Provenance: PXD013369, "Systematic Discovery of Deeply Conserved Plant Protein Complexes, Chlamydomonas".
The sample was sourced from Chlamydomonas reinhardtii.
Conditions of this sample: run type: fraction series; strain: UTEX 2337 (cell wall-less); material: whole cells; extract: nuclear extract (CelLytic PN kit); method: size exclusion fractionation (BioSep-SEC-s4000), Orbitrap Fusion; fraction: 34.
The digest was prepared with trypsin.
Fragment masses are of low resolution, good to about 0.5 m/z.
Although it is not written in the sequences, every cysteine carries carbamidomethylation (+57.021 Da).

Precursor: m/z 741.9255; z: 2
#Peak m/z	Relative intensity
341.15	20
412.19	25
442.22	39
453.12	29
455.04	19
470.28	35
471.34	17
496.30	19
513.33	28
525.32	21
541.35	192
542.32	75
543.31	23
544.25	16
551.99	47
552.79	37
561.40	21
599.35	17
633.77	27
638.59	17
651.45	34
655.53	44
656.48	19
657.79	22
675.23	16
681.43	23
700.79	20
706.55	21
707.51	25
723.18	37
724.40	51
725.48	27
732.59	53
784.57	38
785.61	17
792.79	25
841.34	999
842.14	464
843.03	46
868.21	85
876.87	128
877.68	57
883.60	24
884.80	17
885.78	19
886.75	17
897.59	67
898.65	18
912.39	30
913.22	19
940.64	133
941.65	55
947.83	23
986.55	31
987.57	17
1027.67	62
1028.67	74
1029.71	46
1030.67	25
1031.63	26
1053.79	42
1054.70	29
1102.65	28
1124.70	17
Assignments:
- 655.53: y6
- 784.57: y7
- 883.60: y8
- 940.64: y9
- 1053.79: y10
- 541.35: y5-NH3
- 341.15: b4-H2O
- 412.19: b5-H2O
- 525.32: b6-H2O
- 681.43: b8-H2O
- 542.32: y5-NH3 M+1
- 656.48: y6 M+1
- 785.61: y7 M+1
- 884.80: y8 M+1
- 941.65: y9 M+1
- 1054.70: y10 M+1
Top hit: SEAAALGVEPAVLKK
Reliability: almost certain
Lower-ranked matches: n/a
Mods: none; Chemical formula: C66H115N17O21; Explained intensity: 20%; Bonds covered: 5 of 14; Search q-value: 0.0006; From protein: CP-type G domain-containing protein (CHLRE_16g680944v5, A0A2K3CU15); Location: 253-267